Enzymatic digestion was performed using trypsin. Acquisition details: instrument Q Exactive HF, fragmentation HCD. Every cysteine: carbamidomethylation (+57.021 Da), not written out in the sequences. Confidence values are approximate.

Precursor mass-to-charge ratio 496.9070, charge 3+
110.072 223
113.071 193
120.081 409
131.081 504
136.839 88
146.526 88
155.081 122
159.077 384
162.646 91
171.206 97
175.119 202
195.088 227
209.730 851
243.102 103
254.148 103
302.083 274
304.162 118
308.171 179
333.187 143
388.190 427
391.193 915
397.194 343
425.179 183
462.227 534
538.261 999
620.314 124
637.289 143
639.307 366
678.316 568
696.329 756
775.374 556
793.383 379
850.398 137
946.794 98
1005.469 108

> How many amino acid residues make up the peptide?
Residue count: 14.

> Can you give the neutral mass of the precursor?
That works out to 1487.699 Da: (m/z − 1.00728) × 3.

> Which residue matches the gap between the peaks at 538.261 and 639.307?
A gap of 101.046 fits threonine (T), residue mass 101.048.

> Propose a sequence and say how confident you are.
GTLGHTEPGTFSER
Probability correct: 99%

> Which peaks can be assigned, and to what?
- 175.119: y1
- 304.162: y2
- 391.193: y3
- 538.261: y4
- 639.307: y5
- 159.077: b2
- 696.329: b7
- 793.383: b8
- 397.194: b8^2
- 850.398: b9
- 1005.469: y9-18
- 254.148: b3-18
- 678.316: b7-18
- 775.374: b8-18
- 388.190: b8-18^2
- 131.081: a2
- 155.081: internal-PG
- 195.088: internal-GH
- 308.171: internal-LGH
- 425.179: internal-GHTE
- 110.072: imm(H)
- 120.081: imm(F)

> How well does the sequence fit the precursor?
m/z calculated: 496.9074. Resulting error: -0.9 ppm.